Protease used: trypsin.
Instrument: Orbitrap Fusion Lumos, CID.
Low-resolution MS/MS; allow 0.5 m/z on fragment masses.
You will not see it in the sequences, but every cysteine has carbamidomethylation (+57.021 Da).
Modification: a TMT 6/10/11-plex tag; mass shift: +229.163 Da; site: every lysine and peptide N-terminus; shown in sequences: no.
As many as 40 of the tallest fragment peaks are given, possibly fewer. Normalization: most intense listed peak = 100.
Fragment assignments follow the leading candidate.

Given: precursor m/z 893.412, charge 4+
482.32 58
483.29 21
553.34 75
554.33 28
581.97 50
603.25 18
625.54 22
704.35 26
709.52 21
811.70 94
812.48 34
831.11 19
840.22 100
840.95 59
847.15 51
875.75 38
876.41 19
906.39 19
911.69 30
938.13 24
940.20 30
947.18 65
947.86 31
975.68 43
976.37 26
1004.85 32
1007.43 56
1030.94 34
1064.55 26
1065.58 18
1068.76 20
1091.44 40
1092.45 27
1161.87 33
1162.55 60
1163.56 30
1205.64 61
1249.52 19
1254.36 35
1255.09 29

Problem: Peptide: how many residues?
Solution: It contains 34 residues.

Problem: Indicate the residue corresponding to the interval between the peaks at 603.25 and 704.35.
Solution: A difference of 101.10 is observed; it matches threonine (T), residue mass 101.05.

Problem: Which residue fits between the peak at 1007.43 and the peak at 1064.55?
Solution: The match is glycine (G): gap 57.12, residue mass 57.02.

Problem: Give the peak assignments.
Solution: {"y4": 482.32, "y5 +A": 553.34, "y7 +GV": 709.52, "y10 +PSN": 1007.43, "y11 +G": 1064.55, "y17(2+)": 811.70, "y18(2+) +G": 840.22, "y19(2+) +A": 875.75, "y20(2+) +E": 940.20, "y21(2+) +E": 1004.85, "y22(2+) +Q": 1068.76, "y24(2+) +GE": 1161.87, "b3 +EDE": 603.25, "b4 +T": 704.35, "b6 +SD": 906.39, "b8 +GQ": 1091.44, "b9 +A": 1162.55, "b10 +S": 1249.52, "b17(2+)": 975.68, "b23(2+)": 1254.36, "y18-18(2+)": 831.11, "y4 M+1": 483.29, "y5 M+1": 554.33, "y11 M+1": 1065.58, "b8 M+1": 1092.45, "b9 M+1": 1163.56}

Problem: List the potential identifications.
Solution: EDETSDGQASGEQEEAGPSSSQAGPSNGVAPLPR
Conf.: confident

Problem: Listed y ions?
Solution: y4, y5, y7, y10, y11, y17, y18, y19, y20, y21, y22 and y24.